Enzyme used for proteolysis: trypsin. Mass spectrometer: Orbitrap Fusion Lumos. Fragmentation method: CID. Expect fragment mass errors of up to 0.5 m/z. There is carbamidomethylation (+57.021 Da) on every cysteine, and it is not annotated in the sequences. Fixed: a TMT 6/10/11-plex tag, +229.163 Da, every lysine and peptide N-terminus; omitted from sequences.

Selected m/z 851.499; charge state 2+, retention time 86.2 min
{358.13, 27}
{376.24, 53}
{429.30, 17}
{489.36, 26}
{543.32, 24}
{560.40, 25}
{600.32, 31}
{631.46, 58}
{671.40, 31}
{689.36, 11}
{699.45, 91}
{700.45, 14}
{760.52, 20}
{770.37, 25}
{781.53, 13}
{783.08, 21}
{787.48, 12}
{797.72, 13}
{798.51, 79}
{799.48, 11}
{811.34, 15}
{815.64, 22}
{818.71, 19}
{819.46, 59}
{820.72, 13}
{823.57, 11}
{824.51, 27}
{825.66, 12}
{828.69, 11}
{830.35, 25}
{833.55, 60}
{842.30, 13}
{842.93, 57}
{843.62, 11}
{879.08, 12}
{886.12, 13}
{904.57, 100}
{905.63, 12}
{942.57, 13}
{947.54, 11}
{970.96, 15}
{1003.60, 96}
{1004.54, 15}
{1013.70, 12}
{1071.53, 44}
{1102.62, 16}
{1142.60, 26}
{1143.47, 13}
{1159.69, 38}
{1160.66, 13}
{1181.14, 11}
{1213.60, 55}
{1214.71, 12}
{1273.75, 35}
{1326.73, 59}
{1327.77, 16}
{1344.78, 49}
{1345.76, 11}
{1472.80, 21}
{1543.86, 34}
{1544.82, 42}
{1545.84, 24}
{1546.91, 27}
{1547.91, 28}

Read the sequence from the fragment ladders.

Precursor at m/z 851.499 and 2+, hence neutral mass 1700.983 Da.

Reading the y ions from the C-terminus, with water plus a proton (19.018) as the start:
y1 376.24: +357.22 = K(+229.16)
y2 489.36: +113.12 = L/I
y3 560.40: +71.04 = A
y4 631.46: +71.06 = A
y5 760.52: +129.06 = E
y7 904.57: +144.05 = a gap, perhaps G + S
y8 1003.60: +99.03 = V
y9 1102.62: +99.02 = V
y10 1159.69: +57.07 = G
y11 1273.75: +114.06 = N
y12 1344.78: +71.03 = A
Final y -> MH+: 357.21 = Q with the terminal +229.16

b series, reading in from the N-terminus, initial value a proton (1.007):
b2 429.30: +428.29 = a gap, perhaps A + Q, after taking off the terminal +229.16
b3 543.32: +114.02 = N
b4 600.32: +57.00 = G
b5 699.45: +99.13 = V
b6 798.51: +99.06 = V
b8 942.57: +144.06 = a gap, perhaps G + S
b9 1071.53: +128.96 = E
b10 1142.60: +71.07 = A
b11 1213.60: +71.00 = A
b12 1326.73: +113.13 = L/I
Taking water and the last b ion from MH+ leaves 357.25 = K(+229.16)

Together the steps give QANGVV<gap 144.06>EAALK, with each open stretch written as its mass. Leu and Ile weigh the same, so both are written L.

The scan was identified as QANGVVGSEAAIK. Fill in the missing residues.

GS accounts for the 144.06 gap (calc. 144.053).
The peptide's calculated mass is 1700.983 Da.

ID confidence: near certain
Peak annotations: 376.24 is y(1) | 429.30 is b(2) | 489.36 is y(2) | 543.32 is b(3) | 560.40 is y(3) | 600.32 is b(4) | 631.46 is y(4) | 671.40 is a(5) | 699.45 is b(5) | 700.45 is b(5) iso1 | 760.52 is y(5) | 781.53 is b(6)-NH3 | 798.51 is b(6) | 799.48 is b(6) iso1 | 842.93 is prec-H2O++ | 904.57 is y(7) | 905.63 is y(7) iso1 | 942.57 is b(8) | 1003.60 is y(8) | 1004.54 is y(8) iso1 | 1071.53 is b(9) | 1102.62 is y(9) | 1142.60 is b(10) | 1143.47 is b(10) iso1 | 1159.69 is y(10) | 1160.66 is y(10) iso1 | 1213.60 is b(11) | 1214.71 is b(11) iso1 | 1273.75 is y(11) | 1326.73 is b(12) | 1344.78 is y(12) | 1345.76 is y(12) iso1